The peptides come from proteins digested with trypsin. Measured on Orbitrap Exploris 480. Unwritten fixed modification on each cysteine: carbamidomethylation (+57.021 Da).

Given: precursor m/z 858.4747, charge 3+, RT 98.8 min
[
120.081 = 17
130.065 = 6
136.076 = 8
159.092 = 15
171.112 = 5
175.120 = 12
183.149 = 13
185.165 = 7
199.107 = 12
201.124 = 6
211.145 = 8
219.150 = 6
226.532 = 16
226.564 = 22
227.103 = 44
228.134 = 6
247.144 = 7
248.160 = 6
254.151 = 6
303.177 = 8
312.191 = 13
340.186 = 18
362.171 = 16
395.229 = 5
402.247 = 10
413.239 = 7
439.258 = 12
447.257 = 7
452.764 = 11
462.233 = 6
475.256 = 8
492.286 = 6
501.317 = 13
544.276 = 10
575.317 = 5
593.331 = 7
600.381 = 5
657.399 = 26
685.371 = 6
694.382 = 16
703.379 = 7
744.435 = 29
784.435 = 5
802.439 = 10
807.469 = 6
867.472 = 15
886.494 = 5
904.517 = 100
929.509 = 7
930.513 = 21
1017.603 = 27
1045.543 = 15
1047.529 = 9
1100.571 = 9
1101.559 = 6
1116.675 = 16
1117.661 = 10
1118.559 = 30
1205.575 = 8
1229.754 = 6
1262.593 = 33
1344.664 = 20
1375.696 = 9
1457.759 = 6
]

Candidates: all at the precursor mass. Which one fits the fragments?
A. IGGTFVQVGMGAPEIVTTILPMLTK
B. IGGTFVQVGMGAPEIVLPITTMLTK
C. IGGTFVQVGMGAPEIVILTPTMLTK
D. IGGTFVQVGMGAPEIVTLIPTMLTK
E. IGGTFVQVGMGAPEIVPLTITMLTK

Candidate B, IGGTFVQVGMGAPEIVLPITTMLTK. Looking at matched b and y ions, we get 15 for A, 20 for B, 18 for C, 16 for D and 17 for E.

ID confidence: 0.99
Fragment annotation: [(904.517, "y8"), (227.103, "int PE"), (1118.559, "b12"), (1017.603, "y9"), (1344.664, "b14"), (340.186, "int PEI"), (120.081, "imm F"), (1116.675, "y10"), (694.382, "y6"), (183.149, "int LP-CO"), (312.191, "int PIT"), (439.258, "int PEIV"), (199.107, "int PE-CO"), (452.764, "y8^2+"), (802.439, "b8"), (1100.571, "b12-H2O"), (1047.529, "b11"), (211.145, "int LP"), (475.256, "y4-NH3"), (247.144, "int FV"), (593.331, "y5"), (703.379, "b7"), (413.239, "int PITT"), (219.150, "int FV-CO"), (1457.759, "b15"), (248.160, "y2"), (1229.754, "y11"), (685.371, "b7-H2O"), (492.286, "y4"), (228.134, "b3"), (807.469, "y7"), (886.494, "y17^2+"), (575.317, "b6"), (784.435, "b8-H2O"), (171.112, "b2"), (395.229, "y7-H2O^2+")]